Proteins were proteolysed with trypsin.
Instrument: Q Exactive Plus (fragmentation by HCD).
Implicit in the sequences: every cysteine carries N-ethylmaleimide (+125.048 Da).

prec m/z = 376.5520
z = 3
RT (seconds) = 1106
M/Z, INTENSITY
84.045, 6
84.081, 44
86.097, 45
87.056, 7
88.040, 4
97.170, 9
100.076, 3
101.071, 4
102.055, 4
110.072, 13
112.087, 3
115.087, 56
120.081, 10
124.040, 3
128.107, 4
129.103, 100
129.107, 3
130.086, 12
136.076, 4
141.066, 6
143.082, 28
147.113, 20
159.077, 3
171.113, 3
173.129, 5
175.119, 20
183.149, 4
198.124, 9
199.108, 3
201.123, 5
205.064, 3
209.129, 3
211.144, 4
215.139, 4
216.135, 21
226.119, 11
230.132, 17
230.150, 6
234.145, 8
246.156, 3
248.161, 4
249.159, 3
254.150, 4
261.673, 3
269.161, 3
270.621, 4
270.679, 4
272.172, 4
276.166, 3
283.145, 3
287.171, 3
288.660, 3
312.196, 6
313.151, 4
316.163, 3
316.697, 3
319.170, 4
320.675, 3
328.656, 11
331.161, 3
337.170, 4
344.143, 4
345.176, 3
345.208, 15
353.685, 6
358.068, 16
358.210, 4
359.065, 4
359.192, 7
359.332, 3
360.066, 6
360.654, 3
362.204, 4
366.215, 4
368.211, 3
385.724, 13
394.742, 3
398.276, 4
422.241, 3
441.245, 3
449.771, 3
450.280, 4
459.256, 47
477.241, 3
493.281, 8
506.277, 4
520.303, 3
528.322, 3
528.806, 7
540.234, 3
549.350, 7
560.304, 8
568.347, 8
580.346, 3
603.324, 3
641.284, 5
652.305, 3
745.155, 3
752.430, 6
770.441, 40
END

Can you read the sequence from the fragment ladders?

Precursor record: m/z 376.5520 | charge 3+ | neutral mass 1126.634 Da.

y ions in order from the C-terminus, measured from water plus a proton (19.018):
y1 147.113: +128.095 = K
y2 234.145: +87.032 = S
y3 362.204: +128.059 = Q
y4 459.256: +97.052 = P
y5 560.304: +101.048 = T
y7 770.441: +210.137 = perhaps L/I + P (order unknown)
Gap between the last y ion and the whole peptide (MH+): 357.20 = a stretch that the mass alone does not identify

Series: b; read from: N-terminus; start: a proton (1.007):
b2 143.082: +142.075 = a mass that would fit A + A
b4 358.210: +215.128 = perhaps K + S (order unknown)
b6 568.347: +210.137 = perhaps L/I + P (order unknown)

Reading, N- to C-terminus: [gap 142.075][gap 215.128][gap 210.137]TPQSK (unresolved stretches are given as masses).

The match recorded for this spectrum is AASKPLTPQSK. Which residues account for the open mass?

The gap of 142.075 is AA, calculated 142.074.
The gap of 215.128 is SK, calculated 215.127.
The gap of 210.137 is PL, calculated 210.137.
Calculated mass 1126.635 Da; observed 1126.634 Da.

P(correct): 99%
Labelled peaks:
y1 147.113
y2 234.145
y3 362.204
y4 459.256
y4^2 230.132
y5 560.304
y7 770.441
y7^2 385.724
y8^2 449.771
y10^2 528.806
b2 143.082
b4 358.210
b6 568.347
y1-H2O 129.103
y1-NH3 130.086
y2-H2O 216.135
y3-NH3 345.176
y4-H2O 441.245
y7-H2O 752.430
b6-NH3^2 276.166
a2 115.087
int(AS-H2O) 141.066
int(AS) 159.077
int(TP-CO) 171.113
int(PL-CO) 183.149
int(PQ-CO) 198.124
int(TP) 199.108
int(PL) 211.144
int(LT) 215.139
int(PQ) 226.119
int(ASK-H2O) 269.161
int(ASK) 287.171
int(PQS) 313.151
imm. Q-NH3 84.045
imm. K-NH3 84.081
imm. L/I 86.097
imm. Q 101.071